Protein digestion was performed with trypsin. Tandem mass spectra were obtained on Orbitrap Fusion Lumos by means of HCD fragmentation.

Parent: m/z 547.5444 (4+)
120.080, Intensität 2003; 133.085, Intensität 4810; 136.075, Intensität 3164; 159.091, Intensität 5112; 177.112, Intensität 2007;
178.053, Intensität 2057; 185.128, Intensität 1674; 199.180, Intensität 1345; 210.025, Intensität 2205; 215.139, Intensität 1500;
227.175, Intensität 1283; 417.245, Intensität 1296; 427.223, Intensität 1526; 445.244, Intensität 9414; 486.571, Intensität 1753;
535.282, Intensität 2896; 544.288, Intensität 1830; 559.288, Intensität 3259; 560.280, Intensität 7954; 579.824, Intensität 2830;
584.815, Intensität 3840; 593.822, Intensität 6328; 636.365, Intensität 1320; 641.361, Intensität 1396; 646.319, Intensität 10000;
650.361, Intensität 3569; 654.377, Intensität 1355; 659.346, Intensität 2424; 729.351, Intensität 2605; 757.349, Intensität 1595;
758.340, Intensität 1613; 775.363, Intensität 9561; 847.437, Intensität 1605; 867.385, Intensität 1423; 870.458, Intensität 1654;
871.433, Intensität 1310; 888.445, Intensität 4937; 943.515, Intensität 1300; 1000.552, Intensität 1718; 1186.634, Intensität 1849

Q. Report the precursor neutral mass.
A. It is 2186.148 Da, since (m/z − 1.00728) × 4 gives that value.

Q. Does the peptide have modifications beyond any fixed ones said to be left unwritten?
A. Yes. On the peptide: a heavy SILAC label on R1, a heavy SILAC label on K2 and a heavy SILAC label on R18.

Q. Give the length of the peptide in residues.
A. Peptide length = 18 residues.

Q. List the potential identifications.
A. R(+10.01)K(+8.01)DPELWGSVLLESNPYR(+10.01)
Estimated probability: 99%

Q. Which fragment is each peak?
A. 185.128 -> y1 +R(+10.01); 445.244 -> y3 +PY; 559.288 -> y4 +N; 646.319 -> y5 +S; 775.363 -> y6 +E; 888.445 -> y7 +L; 943.515 -> b7; 544.288 -> b9^2 +GS; 1186.634 -> b10 +V; 593.822 -> b10^2; 650.361 -> b11^2 +L; 757.349 -> y6-H2O; 758.340 -> y6-NH3; 535.282 -> b9-H2O^2; 584.815 -> b10-H2O^2; 641.361 -> b11-H2O^2; 199.180 -> internal-LL-CO; 227.175 -> internal-LL; 136.075 -> Y immonium; 159.091 -> W immonium